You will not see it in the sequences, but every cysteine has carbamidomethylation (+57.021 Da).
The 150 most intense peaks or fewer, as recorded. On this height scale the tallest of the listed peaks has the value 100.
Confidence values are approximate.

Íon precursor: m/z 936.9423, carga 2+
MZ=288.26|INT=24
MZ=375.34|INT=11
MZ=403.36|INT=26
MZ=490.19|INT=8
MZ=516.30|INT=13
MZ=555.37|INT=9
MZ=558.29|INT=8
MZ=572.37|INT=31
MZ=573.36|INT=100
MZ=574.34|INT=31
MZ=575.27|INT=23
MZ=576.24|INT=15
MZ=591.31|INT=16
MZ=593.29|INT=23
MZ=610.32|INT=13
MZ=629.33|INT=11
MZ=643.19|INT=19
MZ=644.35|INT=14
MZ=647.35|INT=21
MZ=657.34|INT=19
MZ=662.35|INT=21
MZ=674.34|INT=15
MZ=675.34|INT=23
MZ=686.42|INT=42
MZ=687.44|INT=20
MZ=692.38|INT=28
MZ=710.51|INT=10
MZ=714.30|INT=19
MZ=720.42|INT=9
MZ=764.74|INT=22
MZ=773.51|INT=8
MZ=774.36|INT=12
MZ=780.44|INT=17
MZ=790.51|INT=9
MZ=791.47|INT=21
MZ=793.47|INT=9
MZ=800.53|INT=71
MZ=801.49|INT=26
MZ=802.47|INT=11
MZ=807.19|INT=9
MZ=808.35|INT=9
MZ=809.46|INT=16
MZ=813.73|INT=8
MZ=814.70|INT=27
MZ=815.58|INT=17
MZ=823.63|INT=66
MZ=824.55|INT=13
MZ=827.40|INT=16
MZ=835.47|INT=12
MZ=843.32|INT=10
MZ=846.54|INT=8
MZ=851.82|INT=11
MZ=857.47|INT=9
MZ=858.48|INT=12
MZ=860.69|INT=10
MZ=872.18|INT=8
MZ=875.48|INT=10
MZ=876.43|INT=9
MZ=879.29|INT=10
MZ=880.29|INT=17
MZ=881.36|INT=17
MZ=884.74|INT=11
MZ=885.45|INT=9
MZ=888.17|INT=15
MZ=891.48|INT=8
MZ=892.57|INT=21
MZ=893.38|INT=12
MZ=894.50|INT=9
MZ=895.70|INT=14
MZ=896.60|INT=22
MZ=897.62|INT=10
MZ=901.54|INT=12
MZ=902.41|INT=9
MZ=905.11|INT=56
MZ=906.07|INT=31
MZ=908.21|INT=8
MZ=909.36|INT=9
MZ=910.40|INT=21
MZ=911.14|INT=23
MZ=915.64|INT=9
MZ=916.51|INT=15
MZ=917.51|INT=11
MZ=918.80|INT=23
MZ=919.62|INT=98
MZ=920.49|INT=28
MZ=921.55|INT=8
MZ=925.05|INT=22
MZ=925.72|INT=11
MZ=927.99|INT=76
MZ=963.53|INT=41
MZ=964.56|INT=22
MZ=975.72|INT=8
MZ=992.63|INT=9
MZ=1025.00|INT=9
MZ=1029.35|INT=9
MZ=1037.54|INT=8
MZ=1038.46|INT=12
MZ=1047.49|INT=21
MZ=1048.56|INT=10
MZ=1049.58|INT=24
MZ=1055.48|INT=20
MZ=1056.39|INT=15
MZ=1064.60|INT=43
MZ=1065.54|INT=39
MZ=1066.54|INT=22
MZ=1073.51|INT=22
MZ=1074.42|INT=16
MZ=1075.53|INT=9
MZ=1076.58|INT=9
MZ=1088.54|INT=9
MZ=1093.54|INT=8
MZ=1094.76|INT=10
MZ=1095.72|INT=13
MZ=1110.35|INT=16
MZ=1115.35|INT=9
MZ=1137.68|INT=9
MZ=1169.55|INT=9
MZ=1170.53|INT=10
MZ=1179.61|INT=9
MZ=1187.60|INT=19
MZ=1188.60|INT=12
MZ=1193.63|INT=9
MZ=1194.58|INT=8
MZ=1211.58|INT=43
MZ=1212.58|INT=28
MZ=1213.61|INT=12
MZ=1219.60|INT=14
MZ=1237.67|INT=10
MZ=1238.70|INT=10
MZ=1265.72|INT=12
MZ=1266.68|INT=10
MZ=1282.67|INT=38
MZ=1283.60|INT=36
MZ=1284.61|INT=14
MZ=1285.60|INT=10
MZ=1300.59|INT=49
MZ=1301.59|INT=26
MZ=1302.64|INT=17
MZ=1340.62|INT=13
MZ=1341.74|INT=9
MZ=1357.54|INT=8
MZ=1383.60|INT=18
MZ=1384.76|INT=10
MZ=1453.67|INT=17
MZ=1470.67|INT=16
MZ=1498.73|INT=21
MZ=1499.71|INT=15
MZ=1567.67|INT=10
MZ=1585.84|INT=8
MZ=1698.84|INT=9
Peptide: NIM(ox)DTAM(ox)TYNLGLDLR, probability 99%
Precursor error: -3.0 ppm | Matched intensity: 41% | Bonds covered: 14 of 15 | Precursor neutral mass: 1871.870 Da
Fragment ions: y2 (288.26), b3 (375.34), y3 (403.36), b4 (490.19), y4 (516.30), y5-18 (555.37), y5 (573.36), y5 M+1 (574.34), b5 (591.31), b6 (662.35), y6 (686.42), y6 M+1 (687.44), y12^2+ (692.38), y7 (800.53), y7 M+1 (801.49), b7 (809.46), y14^2+ (823.63), b8 (910.40), parent-18^2+ (927.99), y8 (963.53), y8 M+1 (964.56), b9-18 (1055.48), y9 (1064.60), b9 (1073.51), b9 M+1 (1074.42), y10-18 (1193.63), y10 (1211.58), y10 M+1 (1212.58), y11 (1282.67), y11 M+1 (1283.60), b11 (1300.59), b11 M+1 (1301.59), b12-17 (1340.62), b12-17 M+1 (1341.74), b12 (1357.54), b13-17 (1453.67), b13 (1470.67), y13 (1498.73), y13 M+1 (1499.71), b14-18 (1567.67), b15 (1698.84)

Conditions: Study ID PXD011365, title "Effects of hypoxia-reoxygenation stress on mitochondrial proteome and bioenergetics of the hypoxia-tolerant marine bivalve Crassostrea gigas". Source species: Magallana gigas. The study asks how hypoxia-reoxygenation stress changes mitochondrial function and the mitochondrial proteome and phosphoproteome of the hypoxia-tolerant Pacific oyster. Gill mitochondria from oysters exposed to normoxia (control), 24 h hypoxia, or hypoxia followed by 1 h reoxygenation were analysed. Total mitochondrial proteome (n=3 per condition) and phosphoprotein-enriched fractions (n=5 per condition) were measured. Conditions of this sample: material: gill mitochondria; extract: phosphoprotein-enriched mitochondrial proteins. The protease here was trypsin. The experiment used CID for fragmentation. Low-resolution MS/MS; allow 0.5 m/z on fragment masses.